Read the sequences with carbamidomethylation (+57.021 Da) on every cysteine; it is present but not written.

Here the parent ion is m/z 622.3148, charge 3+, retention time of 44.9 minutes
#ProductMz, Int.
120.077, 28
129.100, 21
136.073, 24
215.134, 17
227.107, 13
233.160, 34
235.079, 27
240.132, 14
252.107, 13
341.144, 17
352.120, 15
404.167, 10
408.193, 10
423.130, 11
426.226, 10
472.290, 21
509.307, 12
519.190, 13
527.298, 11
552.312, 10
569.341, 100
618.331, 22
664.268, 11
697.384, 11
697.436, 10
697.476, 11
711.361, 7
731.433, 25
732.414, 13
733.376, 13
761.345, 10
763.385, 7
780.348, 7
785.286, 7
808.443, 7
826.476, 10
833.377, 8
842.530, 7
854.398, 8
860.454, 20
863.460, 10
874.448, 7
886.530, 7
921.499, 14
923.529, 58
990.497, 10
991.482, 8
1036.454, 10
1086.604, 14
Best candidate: LFCDKDYPEKPPTVR, probability 90%
Modified residues: only the fixed ones; Molecular formula: C84H129N21O25S; Calculated mass: 1863.9189 Da; Share of listed intensity explained: 36%; Neutral mass: 1863.923 Da
Assignments: 233.160 (a2), 423.130 (int(FCD)), 472.290 (y4), 519.190 (int(CDKD)), 552.312 (y5-NH3), 569.341 (y5), 697.436 (y6), 826.476 (y7), 923.529 (y8), 1086.604 (y9)

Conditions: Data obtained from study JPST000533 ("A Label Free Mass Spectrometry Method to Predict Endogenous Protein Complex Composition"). The sample originates from Arabidopsis thaliana. The digest was prepared with trypsin.